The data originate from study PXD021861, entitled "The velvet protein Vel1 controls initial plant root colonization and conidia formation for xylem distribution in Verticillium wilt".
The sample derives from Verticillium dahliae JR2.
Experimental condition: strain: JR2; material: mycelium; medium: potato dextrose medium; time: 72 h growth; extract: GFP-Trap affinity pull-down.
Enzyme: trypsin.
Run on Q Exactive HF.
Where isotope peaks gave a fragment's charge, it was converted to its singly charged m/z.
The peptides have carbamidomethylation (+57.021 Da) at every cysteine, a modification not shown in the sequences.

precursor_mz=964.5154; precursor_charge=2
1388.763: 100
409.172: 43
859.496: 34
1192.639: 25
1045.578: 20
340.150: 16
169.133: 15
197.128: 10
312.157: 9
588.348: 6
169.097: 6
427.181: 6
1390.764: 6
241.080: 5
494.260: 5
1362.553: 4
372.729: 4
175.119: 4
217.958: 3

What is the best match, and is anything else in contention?
(pyro)-QEVSIPVFWSALTAQLR [99%]

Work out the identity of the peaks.
- internal PV-CO, 169.13
- y1, 175.12
- internal PV, 197.13
- b2, 241.08
- a3, 312.16
- b3, 340.15
- b4-H2O, 409.17
- b4, 427.18
- y5, 588.35
- y8, 859.50
- y9, 1045.58
- y10, 1192.64
- y12, 1388.76